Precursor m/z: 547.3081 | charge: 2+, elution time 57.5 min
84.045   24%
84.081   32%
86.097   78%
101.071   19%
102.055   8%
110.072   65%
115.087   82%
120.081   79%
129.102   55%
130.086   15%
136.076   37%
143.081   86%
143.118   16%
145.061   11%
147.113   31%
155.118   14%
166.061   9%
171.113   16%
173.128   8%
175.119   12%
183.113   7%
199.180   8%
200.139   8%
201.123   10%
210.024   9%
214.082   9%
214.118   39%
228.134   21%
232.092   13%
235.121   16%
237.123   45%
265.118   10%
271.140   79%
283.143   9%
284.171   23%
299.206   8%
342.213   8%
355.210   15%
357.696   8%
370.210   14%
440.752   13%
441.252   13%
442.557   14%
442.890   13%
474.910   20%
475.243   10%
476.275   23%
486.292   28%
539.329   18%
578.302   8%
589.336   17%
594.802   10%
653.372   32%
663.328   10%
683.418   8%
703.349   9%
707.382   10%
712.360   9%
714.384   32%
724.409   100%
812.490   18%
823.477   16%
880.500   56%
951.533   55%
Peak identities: 84.081: imm(K-17) | 86.097: imm(L/I) | 110.072: imm(H) | 115.087: a1 | 129.102: y1-18 | 130.086: y1-17 | 143.081: b1 | 143.118: int. VA-28 | 147.113: y1 | 171.113: int. VA | 214.118: b2 | 228.134: int. AGV | 271.140: b3 | 284.171: y2 | 342.213: a4 | 355.210: y3 | 370.210: b4 | 440.752: y9(2+) | 441.252: y9(2+) iso1 | 476.275: y10(2+) | 539.329: y5 | 653.372: y6 | 707.382: y7-17 | 724.409: y7 | 823.477: y8 | 880.500: y9 | 951.533: y10
Hits:
* (+43.01)-VAGVANALAHK (99%)
Mods: carbamylation on the N-terminus | Precursor mass error: -2.1 ppm | Measured neutral mass: 1092.602 Da | Residues the ladder does not order: A7-L8

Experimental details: Sampled organism(s): Homo sapiens. The sample: material: lung tissue; clinical group: lung adenocarcinoma tumor; method: nanoLC-MS/MS, Q Exactive Plus, data-dependent, label-free. Fragmentation was done with HCD.